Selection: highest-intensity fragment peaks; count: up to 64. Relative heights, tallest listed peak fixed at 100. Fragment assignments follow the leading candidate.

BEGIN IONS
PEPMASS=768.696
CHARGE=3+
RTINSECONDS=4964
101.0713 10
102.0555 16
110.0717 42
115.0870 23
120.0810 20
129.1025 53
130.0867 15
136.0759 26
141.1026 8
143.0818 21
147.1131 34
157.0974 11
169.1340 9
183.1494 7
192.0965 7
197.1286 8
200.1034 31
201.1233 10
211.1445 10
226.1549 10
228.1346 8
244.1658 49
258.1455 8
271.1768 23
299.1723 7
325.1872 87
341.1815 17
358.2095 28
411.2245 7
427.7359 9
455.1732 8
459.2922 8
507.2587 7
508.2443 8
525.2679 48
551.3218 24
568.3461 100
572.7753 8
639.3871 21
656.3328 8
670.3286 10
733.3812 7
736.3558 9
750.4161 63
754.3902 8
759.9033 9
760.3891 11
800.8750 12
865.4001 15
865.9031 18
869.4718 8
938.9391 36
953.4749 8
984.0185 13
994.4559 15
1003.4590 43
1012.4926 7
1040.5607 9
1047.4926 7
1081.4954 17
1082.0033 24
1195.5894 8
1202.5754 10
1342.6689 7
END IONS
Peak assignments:
147.1131: y1+
953.4749: y7+
1195.5894: y9+
1342.6689: y10+
736.3558: y11++
800.8750: y12++
865.4001: y13++
938.9391: y14++
1003.4590: y15++
1081.4954: y17++
143.0818: b2+
200.1034: b3+
299.1723: b4+
129.1025: y1-H2O+
130.0867: y1-NH3+
258.1455: y2-H2O+
994.4559: y15-H2O++
115.0870: a2+
271.1768: a4+
228.1346: int. AGV
101.0713: Imm-Q
102.0555: Imm-E
120.0810: Imm-F
136.0759: Imm-Y
865.9031: y13++ isotope
1082.0033: y17++ isotope
Suggested sequence: AAGVEFEEEFLETREQYEK - confident, 99%
Modified residues: none
Theoretical neutral mass: 2303.0594 Da
Matched intensity: 41%
Cleavages seen: 11 of 18
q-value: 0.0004
Species: Mus musculus
Specificity: one end was not made by the enzyme

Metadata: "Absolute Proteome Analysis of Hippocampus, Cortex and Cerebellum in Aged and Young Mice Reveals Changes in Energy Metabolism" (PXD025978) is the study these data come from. Organism: Mus musculus. The sample: strain: C57BL/10J; extract: SDS lysate, MED FASP LysC and trypsin digest. The digestion used trypsin. The instrument in this experiment was Q Exactive HF; ions were fragmented by HCD.